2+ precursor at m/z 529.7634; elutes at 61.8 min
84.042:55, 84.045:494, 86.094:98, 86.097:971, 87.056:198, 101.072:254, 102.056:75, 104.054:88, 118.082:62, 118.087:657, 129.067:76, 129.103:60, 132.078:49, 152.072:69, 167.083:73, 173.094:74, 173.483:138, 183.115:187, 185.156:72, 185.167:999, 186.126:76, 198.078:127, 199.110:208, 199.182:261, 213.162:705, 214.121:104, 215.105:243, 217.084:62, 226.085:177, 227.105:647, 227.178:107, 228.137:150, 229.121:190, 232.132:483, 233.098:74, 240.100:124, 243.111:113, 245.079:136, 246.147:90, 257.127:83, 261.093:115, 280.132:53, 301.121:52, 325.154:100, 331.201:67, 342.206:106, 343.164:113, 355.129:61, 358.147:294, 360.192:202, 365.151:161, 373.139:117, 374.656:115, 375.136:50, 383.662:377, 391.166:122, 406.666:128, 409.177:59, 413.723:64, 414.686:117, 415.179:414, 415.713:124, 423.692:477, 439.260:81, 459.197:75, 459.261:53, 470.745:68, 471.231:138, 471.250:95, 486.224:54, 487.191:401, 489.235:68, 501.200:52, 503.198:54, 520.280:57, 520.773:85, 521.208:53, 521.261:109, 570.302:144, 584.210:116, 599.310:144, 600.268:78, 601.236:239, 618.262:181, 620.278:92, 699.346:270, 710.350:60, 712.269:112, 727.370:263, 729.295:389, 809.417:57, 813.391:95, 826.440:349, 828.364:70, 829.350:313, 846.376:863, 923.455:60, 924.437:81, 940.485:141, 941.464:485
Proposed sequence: VLPEMENQV
P(correct): 99%
Next best: none
Elemental formula: C45H75N11O16S; Calculated monoisotopic mass: 1057.5114 Da; Bonds covered: 6 of 8; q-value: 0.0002; Stretches of unproven order: V1-L2, P3-E4
Marked peaks:
a2 185.167
L/I immonium 86.097
y7 846.376
b2 213.162
y1 118.087
E-H2O immonium 84.045
int. PEME 487.191
int. PEMENQ 729.295
y7-NH3 829.350
int. PEM 358.147
b6 699.346
Q immonium 101.072
int. PEMEN 601.236
y3 360.192
N immonium 87.056
y2-NH3 229.121
y2-H2O 228.137
b5 570.302
int. LPEM 471.231
y3-NH3 343.164
p-NH3++ 521.261
b7 813.391
y5 620.278
y2 246.147
M immonium 104.054
b4 439.260
E immonium 102.056
y7-H2O 828.364
y4 489.235
int. MENQ 503.198
int. MEN 375.136
Apparently also in the isolation window: LLDEQQVNV [z=2] - b2 227.178, y2 232.132, y3 331.201, b3 342.206, y4 459.261, b4 471.250, b5 599.310, b6 727.370, b7 826.440, b8 940.485

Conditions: The sample is from Homo sapiens. The sample: run type: fraction series; strain: SK-N-MC expressing HLA-A*02:01; material: cells; health: Ewing sarcoma; treatment: interferon gamma; dose: 100 IU/mL; time: 24 h; extract: HLA class I peptides (bb7.2 immunoprecipitation); fraction: 6. Protease digestion: not performed. Spectra were acquired by HCD fragmentation; the instrument was Orbitrap Fusion.